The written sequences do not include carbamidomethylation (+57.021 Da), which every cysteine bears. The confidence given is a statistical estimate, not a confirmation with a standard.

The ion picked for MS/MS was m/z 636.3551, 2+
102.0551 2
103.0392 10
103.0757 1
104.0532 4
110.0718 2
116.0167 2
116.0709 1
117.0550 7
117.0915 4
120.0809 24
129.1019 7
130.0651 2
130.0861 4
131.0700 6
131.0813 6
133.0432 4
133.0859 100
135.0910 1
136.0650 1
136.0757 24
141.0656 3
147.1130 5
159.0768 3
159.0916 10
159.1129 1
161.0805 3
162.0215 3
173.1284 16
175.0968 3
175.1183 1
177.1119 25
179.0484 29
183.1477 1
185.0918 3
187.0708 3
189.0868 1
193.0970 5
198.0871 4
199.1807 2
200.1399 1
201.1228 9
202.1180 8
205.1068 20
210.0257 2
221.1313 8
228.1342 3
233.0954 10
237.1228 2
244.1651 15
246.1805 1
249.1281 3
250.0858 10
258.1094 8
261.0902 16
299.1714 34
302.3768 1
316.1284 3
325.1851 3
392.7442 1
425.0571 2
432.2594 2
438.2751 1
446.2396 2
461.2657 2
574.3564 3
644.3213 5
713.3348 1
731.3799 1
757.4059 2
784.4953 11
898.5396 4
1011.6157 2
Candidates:
1. MEINPILNSIK (fairly high, 90%)
Chemical formula: C56H98N14O17S
Monoisotopic mass: 1270.6955 Da
Share of listed intensity explained: 13%
Bond coverage: 6 of 10
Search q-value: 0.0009
Peak labels: y1+ at 147.1130, y4+ at 461.2657, y5+ at 574.3564, y7+ at 784.4953, y7++ at 392.7442, y8+ at 898.5396, y9+ at 1011.6157, b2+ at 261.0902, y1-H2O+ at 129.1019, y1-NH3+ at 130.0861, a2+ at 233.0954, imm E at 102.0551, imm M at 104.0532

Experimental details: Proteins were proteolysed with trypsin. Source instrument: Orbitrap Fusion. The software merged each recognised isotope cluster into one peak at charge 1.